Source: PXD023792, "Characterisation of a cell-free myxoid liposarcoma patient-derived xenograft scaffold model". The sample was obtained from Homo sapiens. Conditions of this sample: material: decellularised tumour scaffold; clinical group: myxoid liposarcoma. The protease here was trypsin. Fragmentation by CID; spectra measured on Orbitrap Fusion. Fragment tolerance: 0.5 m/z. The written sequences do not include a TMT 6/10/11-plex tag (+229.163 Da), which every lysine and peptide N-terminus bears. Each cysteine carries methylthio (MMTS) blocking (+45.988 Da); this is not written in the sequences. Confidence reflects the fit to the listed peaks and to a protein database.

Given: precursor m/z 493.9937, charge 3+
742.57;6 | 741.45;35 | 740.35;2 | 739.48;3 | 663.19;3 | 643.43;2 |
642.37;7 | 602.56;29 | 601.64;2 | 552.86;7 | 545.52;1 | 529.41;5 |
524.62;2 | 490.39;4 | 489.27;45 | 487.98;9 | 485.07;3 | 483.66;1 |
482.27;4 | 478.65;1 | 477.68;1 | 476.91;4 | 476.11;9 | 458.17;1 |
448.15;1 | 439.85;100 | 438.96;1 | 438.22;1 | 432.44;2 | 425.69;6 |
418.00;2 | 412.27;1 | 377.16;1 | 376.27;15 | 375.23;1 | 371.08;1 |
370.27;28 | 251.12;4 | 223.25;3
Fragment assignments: 376.27 y(1); 489.27 y(2); 602.56 y(3); 739.48 y(4); 370.27 y(4)++; 476.11 y(6)++; 529.41 b(3); 642.37 b(4); 741.45 b(5); 439.85 b(6)++; 552.86 b(8)++; 377.16 y(1) isotope; 490.39 y(2) isotope; 643.43 b(4) isotope; 742.57 b(5) isotope
Leading candidate: VAELVHILK, probability 0.99
Precursor error: +0.2 ppm
Backbone bonds with an ion: 6 of 8
From protein: Probable ATP-dependent RNA helicase DDX28 (DDX28, Q9NUL7)
Protein positions: 378-386
Species: Homo sapiens
Observed mass: 1478.959 Da
Order taken from the database: V1-E3